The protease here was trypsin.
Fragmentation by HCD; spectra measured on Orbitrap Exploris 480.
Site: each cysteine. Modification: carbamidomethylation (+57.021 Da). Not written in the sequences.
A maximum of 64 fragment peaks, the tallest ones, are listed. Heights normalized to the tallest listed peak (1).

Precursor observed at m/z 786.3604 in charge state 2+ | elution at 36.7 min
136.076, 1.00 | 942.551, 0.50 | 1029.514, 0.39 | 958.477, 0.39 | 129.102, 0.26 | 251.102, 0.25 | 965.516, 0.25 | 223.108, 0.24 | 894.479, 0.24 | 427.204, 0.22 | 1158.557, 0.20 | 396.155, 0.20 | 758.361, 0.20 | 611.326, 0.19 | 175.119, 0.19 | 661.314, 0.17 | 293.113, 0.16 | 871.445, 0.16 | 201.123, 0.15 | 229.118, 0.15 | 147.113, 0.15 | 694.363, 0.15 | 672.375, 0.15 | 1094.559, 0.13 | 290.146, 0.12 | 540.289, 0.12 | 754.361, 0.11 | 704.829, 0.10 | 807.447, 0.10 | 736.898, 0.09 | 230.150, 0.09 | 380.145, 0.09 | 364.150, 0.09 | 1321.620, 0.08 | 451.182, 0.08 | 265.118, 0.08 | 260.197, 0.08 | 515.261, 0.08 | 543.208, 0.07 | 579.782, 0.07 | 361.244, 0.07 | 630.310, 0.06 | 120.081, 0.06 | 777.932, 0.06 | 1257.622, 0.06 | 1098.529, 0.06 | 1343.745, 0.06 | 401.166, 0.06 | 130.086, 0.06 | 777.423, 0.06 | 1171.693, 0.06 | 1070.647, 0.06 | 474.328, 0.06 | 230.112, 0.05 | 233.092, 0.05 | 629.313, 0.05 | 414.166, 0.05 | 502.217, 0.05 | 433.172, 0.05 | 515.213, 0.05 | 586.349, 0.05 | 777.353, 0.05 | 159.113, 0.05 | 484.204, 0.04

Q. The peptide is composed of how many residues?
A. The peptide has 13 residues.

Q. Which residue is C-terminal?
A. R (arginine).

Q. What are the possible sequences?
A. YSYEASLM(+15.99)ALHDR
Confidence in the match: 99%
Other candidates: none

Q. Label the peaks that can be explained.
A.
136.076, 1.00 imm(Y) | 942.551, 0.50 n/a | 1029.514, 0.39 y9 | 958.477, 0.39 y8 | 129.102, 0.26 n/a | 251.102, 0.25 b2 | 965.516, 0.25 y9-CH4SO | 223.108, 0.24 a2 | 894.479, 0.24 y8-CH4SO | 427.204, 0.22 y3 | 1158.557, 0.20 y10 | 396.155, 0.20 b3-H2O | 758.361, 0.20 y6 | 611.326, 0.19 y5 | 175.119, 0.19 y1 | 661.314, 0.17 y11^2 | 293.113, 0.16 int YE | 871.445, 0.16 y7 | 201.123, 0.15 int SL | 229.118, 0.15 n/a | 147.113, 0.15 n/a | 694.363, 0.15 y6-CH4SO | 672.375, 0.15 n/a | 1094.559, 0.13 y10-CH4SO | 290.146, 0.12 y2 | 540.289, 0.12 y4 | 754.361, 0.11 prec-CH4SO^2 | 704.829, 0.10 y12^2 | 807.447, 0.10 y7-CH4SO | 736.898, 0.09 n/a | 230.150, 0.09 n/a | 380.145, 0.09 int SYE | 364.150, 0.09 int YEA | 1321.620, 0.08 y11 | 451.182, 0.08 int SYEA | 265.118, 0.08 int YE-CO | 260.197, 0.08 n/a | 515.261, 0.08 y9^2 | 543.208, 0.07 b4 | 579.782, 0.07 y10^2 | 361.244, 0.07 n/a | 630.310, 0.06 n/a | 120.081, 0.06 n/a | 777.932, 0.06 n/a | 1257.622, 0.06 y11-CH4SO | 1098.529, 0.06 n/a | 1343.745, 0.06 n/a | 401.166, 0.06 n/a | 130.086, 0.06 n/a | 777.423, 0.06 n/a | 1171.693, 0.06 n/a | 1070.647, 0.06 n/a | 474.328, 0.06 n/a | 230.112, 0.05 n/a | 233.092, 0.05 b2-H2O | 629.313, 0.05 y11-CH4SO^2 | 414.166, 0.05 b3 | 502.217, 0.05 n/a | 433.172, 0.05 n/a | 515.213, 0.05 a4 | 586.349, 0.05 n/a | 777.353, 0.05 prec-H2O^2 | 159.113, 0.05 n/a | 484.204, 0.04 n/a
Looks chimeric with: VEGDTKPELELTLK [z=2] - 147.113 y1; 229.118 b2; 260.197 y2; 361.244 y3; 401.166 b4; 474.328 y4; 502.217 b5; 630.310 b6; 942.551 y8; 1070.647 y9; 1098.529 b10; 1171.693 y10; 1343.745 y12